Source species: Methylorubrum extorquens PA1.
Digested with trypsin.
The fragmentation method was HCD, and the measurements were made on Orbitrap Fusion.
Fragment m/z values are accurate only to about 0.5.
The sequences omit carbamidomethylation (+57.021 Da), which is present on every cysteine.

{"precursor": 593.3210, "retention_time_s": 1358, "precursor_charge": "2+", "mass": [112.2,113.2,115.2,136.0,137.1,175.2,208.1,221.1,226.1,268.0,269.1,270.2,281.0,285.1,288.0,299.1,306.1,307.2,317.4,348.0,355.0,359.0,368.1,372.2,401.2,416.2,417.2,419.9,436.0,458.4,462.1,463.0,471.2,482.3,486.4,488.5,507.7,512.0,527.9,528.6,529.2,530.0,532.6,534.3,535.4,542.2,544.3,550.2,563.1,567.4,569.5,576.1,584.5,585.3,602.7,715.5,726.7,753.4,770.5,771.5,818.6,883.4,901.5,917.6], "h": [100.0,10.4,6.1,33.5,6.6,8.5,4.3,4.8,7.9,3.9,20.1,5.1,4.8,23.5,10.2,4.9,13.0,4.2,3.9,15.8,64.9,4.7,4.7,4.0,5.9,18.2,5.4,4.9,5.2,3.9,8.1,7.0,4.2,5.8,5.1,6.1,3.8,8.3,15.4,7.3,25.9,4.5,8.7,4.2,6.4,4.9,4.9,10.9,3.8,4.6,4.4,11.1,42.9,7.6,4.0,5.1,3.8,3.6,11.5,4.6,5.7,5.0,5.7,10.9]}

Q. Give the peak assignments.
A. 175.2 y1, 285.1 b2, 416.2 y3, 417.2 y3 M+1, 471.2 b4, 529.2 y9²⁺, 567.4 b5-NH3, 584.5 precursor-H2O²⁺, 715.5 y6, 753.4 b7-NH3, 770.5 b7, 771.5 b7 M+1, 901.5 y8

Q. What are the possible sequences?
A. QRADIADIQR
Conf.: 0.99

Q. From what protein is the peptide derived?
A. YARHG domain-containing protein (KEC54_14400, A0AAX3WAU8), residues 69 to 78 (other genes whose proteins hold it: 1).

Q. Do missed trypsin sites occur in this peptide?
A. missed=1; after R2.

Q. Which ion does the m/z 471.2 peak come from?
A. Assignment for m/z 471.2: b4, i.e. the first 4 residues (QRAD), charge 1+.

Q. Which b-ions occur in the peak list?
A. b2, b4 and b7.